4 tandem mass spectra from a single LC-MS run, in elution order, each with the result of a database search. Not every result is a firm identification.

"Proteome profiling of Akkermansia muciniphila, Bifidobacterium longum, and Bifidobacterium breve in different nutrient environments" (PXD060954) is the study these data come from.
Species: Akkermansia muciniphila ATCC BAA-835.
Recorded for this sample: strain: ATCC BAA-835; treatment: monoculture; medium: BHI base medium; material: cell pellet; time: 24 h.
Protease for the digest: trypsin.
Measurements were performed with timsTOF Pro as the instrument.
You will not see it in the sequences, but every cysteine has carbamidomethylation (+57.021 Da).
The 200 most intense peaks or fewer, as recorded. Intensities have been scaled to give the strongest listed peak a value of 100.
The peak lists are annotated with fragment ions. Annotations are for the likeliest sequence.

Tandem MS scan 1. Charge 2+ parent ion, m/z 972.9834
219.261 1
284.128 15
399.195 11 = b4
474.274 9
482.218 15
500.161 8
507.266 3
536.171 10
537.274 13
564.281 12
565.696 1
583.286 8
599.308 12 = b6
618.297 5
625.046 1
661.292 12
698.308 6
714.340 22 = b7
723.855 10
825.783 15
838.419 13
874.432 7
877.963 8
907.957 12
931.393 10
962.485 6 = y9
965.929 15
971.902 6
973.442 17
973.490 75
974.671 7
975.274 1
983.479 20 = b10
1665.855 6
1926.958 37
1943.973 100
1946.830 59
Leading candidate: QAAQTVDPATPPTGQAYTK
Chance of being right: 0.50
Precursor neutral mass: 1943.952 Da

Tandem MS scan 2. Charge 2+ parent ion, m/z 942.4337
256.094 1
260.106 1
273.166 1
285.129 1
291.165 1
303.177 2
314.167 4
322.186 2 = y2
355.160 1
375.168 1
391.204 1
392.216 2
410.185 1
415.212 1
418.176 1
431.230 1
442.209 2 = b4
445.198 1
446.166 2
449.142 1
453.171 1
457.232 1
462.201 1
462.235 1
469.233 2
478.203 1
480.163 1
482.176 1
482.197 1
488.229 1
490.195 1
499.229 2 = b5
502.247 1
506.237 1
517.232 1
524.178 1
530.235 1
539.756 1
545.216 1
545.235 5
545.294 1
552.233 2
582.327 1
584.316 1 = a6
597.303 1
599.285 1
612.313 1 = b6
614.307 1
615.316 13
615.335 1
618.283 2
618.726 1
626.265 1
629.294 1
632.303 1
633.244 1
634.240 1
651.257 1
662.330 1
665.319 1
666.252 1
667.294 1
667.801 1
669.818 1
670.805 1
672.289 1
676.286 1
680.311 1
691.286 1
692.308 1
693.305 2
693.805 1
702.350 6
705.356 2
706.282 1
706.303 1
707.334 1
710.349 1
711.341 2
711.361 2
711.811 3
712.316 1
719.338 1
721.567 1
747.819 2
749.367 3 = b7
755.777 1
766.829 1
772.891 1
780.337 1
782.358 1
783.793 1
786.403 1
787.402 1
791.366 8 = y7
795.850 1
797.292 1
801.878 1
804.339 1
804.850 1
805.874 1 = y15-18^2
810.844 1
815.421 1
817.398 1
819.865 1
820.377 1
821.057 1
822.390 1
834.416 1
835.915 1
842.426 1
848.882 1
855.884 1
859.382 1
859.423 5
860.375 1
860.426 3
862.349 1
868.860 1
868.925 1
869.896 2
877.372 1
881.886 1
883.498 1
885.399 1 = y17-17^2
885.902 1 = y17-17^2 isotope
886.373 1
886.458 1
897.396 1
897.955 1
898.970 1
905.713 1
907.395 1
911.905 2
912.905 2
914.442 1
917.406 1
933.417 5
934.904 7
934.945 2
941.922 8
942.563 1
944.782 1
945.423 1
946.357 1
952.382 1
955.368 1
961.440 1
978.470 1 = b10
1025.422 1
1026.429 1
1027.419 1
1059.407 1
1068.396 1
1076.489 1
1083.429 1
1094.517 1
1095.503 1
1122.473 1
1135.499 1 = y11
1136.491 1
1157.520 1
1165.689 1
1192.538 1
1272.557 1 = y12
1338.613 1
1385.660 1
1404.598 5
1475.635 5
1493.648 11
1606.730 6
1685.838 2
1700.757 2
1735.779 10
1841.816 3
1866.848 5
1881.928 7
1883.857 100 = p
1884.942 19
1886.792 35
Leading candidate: PSAWGLHGTADPEGADFR
Chance of being right: 0.65
Precursor neutral mass: 1882.853 Da

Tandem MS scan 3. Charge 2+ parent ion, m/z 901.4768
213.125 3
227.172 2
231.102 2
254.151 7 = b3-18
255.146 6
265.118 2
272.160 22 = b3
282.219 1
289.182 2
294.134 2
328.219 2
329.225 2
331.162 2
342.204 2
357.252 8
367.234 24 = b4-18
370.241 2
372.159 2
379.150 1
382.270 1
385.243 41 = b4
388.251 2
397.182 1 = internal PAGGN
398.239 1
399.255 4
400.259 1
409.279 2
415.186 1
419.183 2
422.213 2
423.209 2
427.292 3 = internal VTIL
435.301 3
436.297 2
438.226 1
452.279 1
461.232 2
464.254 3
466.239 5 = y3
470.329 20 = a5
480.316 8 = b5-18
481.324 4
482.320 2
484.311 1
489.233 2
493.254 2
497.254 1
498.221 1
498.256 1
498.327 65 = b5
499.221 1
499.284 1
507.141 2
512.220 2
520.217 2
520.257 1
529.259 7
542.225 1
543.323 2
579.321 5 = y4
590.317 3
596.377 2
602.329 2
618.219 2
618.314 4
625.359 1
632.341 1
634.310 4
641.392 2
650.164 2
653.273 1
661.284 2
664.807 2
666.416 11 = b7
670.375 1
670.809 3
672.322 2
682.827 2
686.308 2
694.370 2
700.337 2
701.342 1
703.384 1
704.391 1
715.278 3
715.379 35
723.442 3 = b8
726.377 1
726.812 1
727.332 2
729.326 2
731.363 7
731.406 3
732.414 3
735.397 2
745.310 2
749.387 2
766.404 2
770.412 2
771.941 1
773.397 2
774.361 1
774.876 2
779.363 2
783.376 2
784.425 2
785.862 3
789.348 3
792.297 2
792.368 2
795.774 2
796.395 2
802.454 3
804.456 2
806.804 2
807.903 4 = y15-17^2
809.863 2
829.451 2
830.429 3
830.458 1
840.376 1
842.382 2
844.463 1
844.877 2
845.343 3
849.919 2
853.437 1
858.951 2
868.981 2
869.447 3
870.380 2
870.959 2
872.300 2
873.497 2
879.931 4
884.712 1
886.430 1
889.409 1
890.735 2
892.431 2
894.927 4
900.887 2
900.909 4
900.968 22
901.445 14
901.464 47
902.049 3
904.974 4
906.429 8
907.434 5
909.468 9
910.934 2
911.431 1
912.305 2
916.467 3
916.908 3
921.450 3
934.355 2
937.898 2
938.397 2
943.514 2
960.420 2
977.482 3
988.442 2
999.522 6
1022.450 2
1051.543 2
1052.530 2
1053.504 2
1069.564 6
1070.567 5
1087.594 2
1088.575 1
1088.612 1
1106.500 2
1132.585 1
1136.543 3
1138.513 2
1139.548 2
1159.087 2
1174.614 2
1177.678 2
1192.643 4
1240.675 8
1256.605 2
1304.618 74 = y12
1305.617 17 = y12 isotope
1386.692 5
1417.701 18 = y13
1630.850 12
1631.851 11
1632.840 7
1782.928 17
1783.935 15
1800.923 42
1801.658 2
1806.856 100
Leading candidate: AVTILPAGGNDVDLYQR
Chance of being right: 0.85
Formula: C79H128N22O26; Intensity explained: 31%; Species: Akkermansia muciniphila; Precursor neutral mass: 1800.939 Da

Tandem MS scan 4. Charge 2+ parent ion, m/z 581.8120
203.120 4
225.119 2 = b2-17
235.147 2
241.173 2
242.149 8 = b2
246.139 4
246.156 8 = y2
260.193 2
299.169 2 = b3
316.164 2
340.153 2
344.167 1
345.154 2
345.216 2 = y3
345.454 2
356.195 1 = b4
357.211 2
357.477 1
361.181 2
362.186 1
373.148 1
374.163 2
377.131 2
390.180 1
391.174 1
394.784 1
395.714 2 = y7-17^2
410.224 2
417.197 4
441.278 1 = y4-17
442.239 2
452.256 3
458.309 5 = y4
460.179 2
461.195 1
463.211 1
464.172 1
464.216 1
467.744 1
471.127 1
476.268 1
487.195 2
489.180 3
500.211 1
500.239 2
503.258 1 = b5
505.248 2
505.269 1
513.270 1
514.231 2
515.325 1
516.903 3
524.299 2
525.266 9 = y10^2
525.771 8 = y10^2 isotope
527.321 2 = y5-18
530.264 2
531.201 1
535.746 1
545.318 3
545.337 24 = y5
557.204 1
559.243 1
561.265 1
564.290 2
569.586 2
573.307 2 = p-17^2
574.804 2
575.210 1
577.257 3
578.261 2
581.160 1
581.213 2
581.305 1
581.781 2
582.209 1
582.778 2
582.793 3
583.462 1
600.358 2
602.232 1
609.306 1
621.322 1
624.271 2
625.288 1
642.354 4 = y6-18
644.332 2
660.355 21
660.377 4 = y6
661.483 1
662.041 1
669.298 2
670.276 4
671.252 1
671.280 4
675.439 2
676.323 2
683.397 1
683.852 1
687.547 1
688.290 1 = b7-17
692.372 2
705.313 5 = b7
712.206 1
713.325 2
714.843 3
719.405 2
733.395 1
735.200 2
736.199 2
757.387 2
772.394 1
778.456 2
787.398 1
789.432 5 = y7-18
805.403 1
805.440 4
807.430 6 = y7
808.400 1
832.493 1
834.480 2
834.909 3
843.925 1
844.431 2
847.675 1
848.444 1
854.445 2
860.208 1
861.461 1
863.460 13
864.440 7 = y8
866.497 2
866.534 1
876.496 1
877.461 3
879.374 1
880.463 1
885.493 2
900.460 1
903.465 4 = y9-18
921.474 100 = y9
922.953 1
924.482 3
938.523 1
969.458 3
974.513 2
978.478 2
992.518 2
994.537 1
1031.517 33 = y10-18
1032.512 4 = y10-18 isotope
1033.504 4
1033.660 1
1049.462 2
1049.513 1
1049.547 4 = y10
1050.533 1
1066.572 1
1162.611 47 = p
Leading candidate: IQGGFDSLVAR
Chance of being right: 0.99
Formula: C51H83N15O16; Intensity explained: 55%; Species: Akkermansia muciniphila; Precursor neutral mass: 1161.609 Da